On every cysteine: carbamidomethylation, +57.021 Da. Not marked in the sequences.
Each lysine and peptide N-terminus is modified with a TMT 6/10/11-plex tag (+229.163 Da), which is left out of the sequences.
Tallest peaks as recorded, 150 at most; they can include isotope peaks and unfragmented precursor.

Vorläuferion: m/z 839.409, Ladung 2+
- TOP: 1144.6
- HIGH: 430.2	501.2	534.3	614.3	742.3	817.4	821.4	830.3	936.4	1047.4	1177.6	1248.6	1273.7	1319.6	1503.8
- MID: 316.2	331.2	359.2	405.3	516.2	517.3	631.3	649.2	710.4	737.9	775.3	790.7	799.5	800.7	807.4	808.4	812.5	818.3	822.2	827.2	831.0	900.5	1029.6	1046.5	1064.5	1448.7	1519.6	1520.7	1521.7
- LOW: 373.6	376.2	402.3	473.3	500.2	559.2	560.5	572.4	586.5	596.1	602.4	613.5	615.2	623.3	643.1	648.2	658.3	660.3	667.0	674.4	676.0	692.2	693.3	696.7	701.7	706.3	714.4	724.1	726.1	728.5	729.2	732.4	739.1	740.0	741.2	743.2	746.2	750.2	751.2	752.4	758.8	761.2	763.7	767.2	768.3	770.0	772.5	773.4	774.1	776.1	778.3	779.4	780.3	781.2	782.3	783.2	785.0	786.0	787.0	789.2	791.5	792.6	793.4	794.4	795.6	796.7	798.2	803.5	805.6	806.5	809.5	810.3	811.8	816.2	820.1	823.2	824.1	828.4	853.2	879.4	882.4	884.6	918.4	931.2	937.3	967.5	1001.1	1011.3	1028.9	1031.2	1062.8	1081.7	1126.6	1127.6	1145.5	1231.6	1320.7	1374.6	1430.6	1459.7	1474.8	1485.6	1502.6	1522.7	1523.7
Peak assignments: 405.3 [y3 +TER] | 534.3 [y4 +E] | 649.2 [y5 +D] | 778.3 [y6 +E] | 879.4 [y7 +T] | 936.4 [y8 +G] | 1064.5 [y9 +Q] | 1177.6 [y10 +L] | 1248.6 [y11 +A] | 1319.6 [y12 +A] | 359.2 [b1 +E] | 430.2 [b2 +A] | 501.2 [b3 +A] | 614.3 [b4 +L] | 742.3 [b5 +Q] | 799.5 [b6 +G] | 900.5 [b7 +T] | 1029.6 [b8 +E] | 1144.6 [b9 +D] | 1273.7 [b10 +E] | 1374.6 [b11 +T] | 1503.8 [b12 +E] | 516.2 [y4-H2O] | 517.3 [y4-NH3] | 631.3 [y5-H2O] | 918.4 [y8-H2O] | 1046.5 [y9-H2O] | 1047.4 [y9-NH3] | 1231.6 [y11-NH3] | 1126.6 [b9-H2O] | 1485.6 [b12-H2O] | 331.2 [a1] | 402.3 [a2] | 473.3 [a3] | 586.5 [a4] | 830.3 [prec-H2O++] | 615.2 [b4 isotope] | 743.2 [b5 isotope] | 779.4 [y6 isotope] | 937.3 [y8 isotope] | 1145.5 [b9 isotope] | 1320.7 [y12 isotope]
First choice: EAALQGTEDETER
Probability correct: 0.99
Formula: C65[13C]4H113N18[15N]O29; Calculated mass: 1676.8056 Da; Bonds covered: 12 of 12; Protein: N-lysine methyltransferase SETD6 (Setd6, D3ZSK5); Position in protein: 321-333; Observed mass: 1676.803 Da; Residues the ladder does not order: none

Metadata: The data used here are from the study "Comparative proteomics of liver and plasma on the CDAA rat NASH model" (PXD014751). Sample source (organism): Rattus norvegicus. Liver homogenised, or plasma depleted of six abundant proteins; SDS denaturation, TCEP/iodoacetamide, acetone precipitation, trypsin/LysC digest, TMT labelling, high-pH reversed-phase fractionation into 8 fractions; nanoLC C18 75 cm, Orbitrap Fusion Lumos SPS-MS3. For digestion, trypsin was used. Fragmentation: CID; instrument: Orbitrap Fusion Lumos. Low-resolution MS/MS; allow 0.5 m/z on fragment masses.